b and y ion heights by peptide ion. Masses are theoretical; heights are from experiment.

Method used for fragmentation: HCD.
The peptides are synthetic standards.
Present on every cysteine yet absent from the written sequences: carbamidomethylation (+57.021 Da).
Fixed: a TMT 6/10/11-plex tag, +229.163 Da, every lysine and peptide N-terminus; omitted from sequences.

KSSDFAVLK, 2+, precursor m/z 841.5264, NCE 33
376.276 100 y1
438.763 6 b4²⁺
489.360 55 y2
547.816 14 b6²⁺
587.428 38 b1
588.428 25 y3
597.350 28 b7²⁺
653.892 17 b8²⁺
659.465 12 y4
674.460 8 b2
761.492 5 b3
806.534 64 y5
876.519 85 b4
921.561 7 y6
1008.593 10 y7
1023.588 11 b5
1094.625 26 b6
1095.625 35 y8
1193.693 32 b7
1306.777 26 b8

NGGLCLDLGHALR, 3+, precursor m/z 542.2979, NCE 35
175.119 18 y1
248.653 28 y4²⁺
277.164 17 y5²⁺
288.203 8 y2
333.706 16 y6²⁺
344.213 7 b1
359.240 25 y3
391.219 7 y7²⁺
401.235 8 b2
447.761 3 y8²⁺
458.256 67 b3
496.299 25 y4
527.777 2 y9²⁺
553.320 83 y5
571.340 100 b4
633.827 2 b10²⁺
666.405 54 y6
669.345 3 b11²⁺
731.371 64 b5
781.432 67 y7
844.455 6 b6
894.516 29 y8
959.482 56 b7
1054.546 11 y9
1072.566 3 b8
1129.587 10 b9

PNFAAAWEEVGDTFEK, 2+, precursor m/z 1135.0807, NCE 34
376.276 73 y1
441.266 27 b2
505.318 27 y2
588.334 36 b3
652.387 18 y3
659.371 73 b4
730.409 73 b5
753.434 100 y4
801.446 73 b6
868.461 9 y5
925.483 55 y6
987.525 36 b7
1024.551 27 y7
1116.568 27 b8
1153.594 18 y8
1245.610 27 b9
1282.636 18 y9
1344.679 18 b10
1468.716 18 y10
1516.727 9 b12
1539.753 9 y11
1610.790 9 y12

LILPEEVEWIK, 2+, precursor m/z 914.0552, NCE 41
343.254 100 b1
376.276 49 y1
456.338 84 b2
489.360 23 y2
569.422 40 b3
675.439 20 y3
795.518 6 b5
804.482 9 y4
903.550 2 y5
924.560 6 b6
1023.629 4 b7
1032.593 2 y6
1152.671 4 b8
1258.688 7 y8
1371.772 2 y9

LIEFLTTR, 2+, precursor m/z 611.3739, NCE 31
175.119 85 y1
276.167 10 y2
343.254 87 b1
377.214 8 y3
456.338 39 b2
490.298 8 y4
585.381 85 b3
637.367 70 y5
732.449 78 b4
766.409 43 y6
845.533 80 b5
879.493 100 y7
946.581 47 b6
1047.629 22 b7

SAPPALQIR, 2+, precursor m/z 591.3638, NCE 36
175.119 46 y1
288.203 7 y2
317.202 56 b1
349.221 4 y6²⁺
388.239 86 b2
397.748 12 y7²⁺
416.262 4 y3
485.292 9 b3
529.346 4 y4
600.383 3 y5
653.382 70 b5
697.436 21 y6
766.466 40 b6
794.488 100 y7
865.525 31 y8
894.525 28 b7
1007.609 12 b8

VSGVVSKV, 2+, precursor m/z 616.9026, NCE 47
329.239 75 b1
416.271 36 b2
473.292 100 b3
475.344 26 y2
562.376 71 y3
572.361 91 b4
661.445 24 y4
671.429 35 b5
758.461 14 b6
760.513 5 y5
817.534 9 y6
904.567 19 y7